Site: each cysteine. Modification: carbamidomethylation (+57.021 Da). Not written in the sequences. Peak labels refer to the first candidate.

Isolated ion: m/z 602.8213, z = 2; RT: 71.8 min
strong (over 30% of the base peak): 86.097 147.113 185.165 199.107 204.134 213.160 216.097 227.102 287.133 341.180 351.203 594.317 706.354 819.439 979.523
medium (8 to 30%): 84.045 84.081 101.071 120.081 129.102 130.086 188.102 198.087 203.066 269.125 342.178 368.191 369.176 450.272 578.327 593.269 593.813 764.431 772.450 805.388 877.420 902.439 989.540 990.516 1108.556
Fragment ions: y1 = 147.113; y5 = 593.269; y6 = 706.354; y7 = 819.439; y9 = 989.540; b2 = 216.097; b3 = 287.133; y1-H2O = 129.102; y1-NH3 = 130.086; b2-H2O = 198.087; b3-H2O = 269.125; b4-H2O = 368.191; b4-NH3 = 369.176; a1 = 101.071; a2 = 188.102; parent-H2O++ = 593.813; VI-CO internal = 185.165; VI internal = 213.160; INN internal = 342.178; Q-NH3 immonium = 84.045; K-NH3 immonium = 84.081; L/I immonium = 86.097
Putative peptide: QSAVIINNMSK - 0.99
Calculated monoisotopic mass: 1203.6282 Da; Precursor error: -0.1 ppm; Explained intensity: 55%; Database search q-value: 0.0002; Precursor neutral mass: 1203.628 Da; Residues the ladder does not order: Q1-S2, N7-S10
Further peaks fit a co-eluting peptide: PESQSVQVFGK [z=2] - y2 = 204.134; b2 = 227.102; y3 = 351.203; y4 = 450.272; y5 = 578.327; y7 = 764.431; y9 = 979.523; y10 = 1108.556

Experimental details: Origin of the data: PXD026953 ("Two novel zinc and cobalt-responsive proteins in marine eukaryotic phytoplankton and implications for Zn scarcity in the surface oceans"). Experimental condition: organism: Thalassiosira pseudonana; strain: CCMP1335; material: whole cells; treatment: zinc added (no cobalt); time: log phase; medium: EDTA-buffered trace metal seawater medium. The proteins underwent trypsin digestion. These spectra were measured on Q Exactive.